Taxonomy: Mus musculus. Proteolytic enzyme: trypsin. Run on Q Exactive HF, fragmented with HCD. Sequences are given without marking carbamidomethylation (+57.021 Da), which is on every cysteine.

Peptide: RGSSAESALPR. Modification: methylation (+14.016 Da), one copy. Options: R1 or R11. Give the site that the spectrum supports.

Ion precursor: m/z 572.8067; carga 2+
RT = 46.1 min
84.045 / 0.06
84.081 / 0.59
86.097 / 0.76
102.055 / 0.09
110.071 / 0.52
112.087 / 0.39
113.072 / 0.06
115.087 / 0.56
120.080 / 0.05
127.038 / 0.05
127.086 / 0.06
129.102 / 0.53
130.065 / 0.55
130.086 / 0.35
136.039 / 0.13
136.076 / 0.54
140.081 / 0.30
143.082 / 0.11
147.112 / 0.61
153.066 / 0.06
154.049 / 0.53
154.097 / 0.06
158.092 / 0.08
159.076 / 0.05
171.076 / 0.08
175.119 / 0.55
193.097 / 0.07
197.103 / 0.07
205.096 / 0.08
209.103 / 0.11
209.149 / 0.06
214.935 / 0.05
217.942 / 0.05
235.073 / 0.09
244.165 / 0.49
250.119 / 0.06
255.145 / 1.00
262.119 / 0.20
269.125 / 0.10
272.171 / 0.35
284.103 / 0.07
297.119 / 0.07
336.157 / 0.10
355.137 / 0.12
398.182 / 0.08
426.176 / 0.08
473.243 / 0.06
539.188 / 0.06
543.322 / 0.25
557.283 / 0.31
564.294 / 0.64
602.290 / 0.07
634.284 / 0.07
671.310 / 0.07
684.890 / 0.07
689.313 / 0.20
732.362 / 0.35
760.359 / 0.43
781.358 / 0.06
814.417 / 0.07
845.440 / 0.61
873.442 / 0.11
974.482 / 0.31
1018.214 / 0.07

Placement on R1 fits y1 at 175.119, y2 at 272.171 and b8 at 760.359; placement on R11 does not. R[Methyl]GSSAESALPR, modified at R1.

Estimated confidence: fairly confident, 90%
Matched peaks: Imm-E-H2O (84.045), Imm-L/I (86.097), Imm-E (102.055), Imm-R-NH3 (112.087), y1-NH3 (158.092), y1 (175.119), y2-NH3 (255.145), y2 (272.171), b7-H2O^2 (336.157), b5 (473.243), y5 (543.322), precursor-NH3^2 (564.294), b6 (602.290), b7-H2O (671.310), b7 (689.313), a8 (732.362), b8 (760.359), a9 (845.440), b9 (873.442), y10 (974.482)